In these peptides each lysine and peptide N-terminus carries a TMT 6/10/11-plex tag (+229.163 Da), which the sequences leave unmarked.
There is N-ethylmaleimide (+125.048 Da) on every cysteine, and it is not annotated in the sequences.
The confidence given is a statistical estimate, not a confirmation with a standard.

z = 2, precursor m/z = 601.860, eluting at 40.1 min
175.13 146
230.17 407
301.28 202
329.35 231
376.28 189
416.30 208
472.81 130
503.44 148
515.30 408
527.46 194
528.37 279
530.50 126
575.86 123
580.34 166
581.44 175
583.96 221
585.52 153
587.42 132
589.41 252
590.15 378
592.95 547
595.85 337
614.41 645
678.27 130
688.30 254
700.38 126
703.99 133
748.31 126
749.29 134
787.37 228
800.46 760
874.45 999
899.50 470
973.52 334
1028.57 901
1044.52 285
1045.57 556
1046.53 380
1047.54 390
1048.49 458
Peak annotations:
| m/z | ion |
|---|---|
| 175.13 | y1 |
| 589.41 | y4 |
| 688.30 | y5 |
| 787.37 | y6 |
| 874.45 | y7 |
| 329.35 | b1 |
| 416.30 | b2 |
| 515.30 | b3 |
| 614.41 | b4 |
| 800.46 | b5 |
| 899.50 | b6 |
| 1028.57 | b7 |
| 301.28 | a1 |
| 592.95 | p-H2O(2+) |
Best hit: VSVVWVER
Reliability: secure
Runners-up: none close
Mods: only the fixed ones
Molecular formula: C53[13C]4H92N13[15N]O14
Calculated mass: 1201.7022 Da
Source protein: Ral GTPase-activating protein subunit beta (Ralgapb, Q8BQZ4)
Location: 1333-1340
Taxon: Mus musculus
Precursor neutral mass: 1201.705 Da
Order taken from the database: none

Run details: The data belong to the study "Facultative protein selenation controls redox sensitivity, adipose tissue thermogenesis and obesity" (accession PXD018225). Biological source: Mus musculus. enzyme=trypsin. For these measurements the instrument was LTQ Orbitrap Velos and fragmentation was done by CID. Fragment masses are of low resolution, good to about 0.5 m/z.